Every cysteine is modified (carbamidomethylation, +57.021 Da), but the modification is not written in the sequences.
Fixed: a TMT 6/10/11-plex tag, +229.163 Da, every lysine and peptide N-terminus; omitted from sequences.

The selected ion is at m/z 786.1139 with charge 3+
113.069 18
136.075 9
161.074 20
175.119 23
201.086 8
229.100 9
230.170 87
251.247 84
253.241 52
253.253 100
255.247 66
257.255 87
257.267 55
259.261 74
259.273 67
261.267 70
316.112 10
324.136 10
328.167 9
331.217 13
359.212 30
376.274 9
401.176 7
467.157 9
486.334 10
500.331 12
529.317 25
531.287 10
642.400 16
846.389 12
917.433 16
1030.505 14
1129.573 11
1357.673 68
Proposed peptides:
1) ELGIKPMVIAGEELNER (0.99)
Calculated mass: 2355.3238 Da
Precursor error: -1.7 ppm
Intensity explained: 33%
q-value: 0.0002
Observed mass: 2355.320 Da
Fragment matches: 230.170 = tag ion, 1357.673 = y12, 359.212 = b1, 529.317 = b3, 175.119 = y1, 642.400 = b4, 917.433 = y8, 1030.505 = y9, 331.217 = a1, 500.331 = b5^2, 846.389 = y7, 1129.573 = y10, 531.287 = y4, 316.112 = internal GEE, 328.167 = internal PMV, 401.176 = y3-NH3

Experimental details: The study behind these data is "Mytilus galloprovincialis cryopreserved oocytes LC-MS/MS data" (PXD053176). Taxon: Mytilus galloprovincialis. Sample conditions: material: oocytes; multiplexed conditions: seawater control, DMSO 1.5 M, ethylene glycol 1.5 M, each cryoprotectant with flash freezing or monitored slow freezing; fraction: 5. The proteins underwent trypsin digestion. Instrument: LTQ Orbitrap Elite.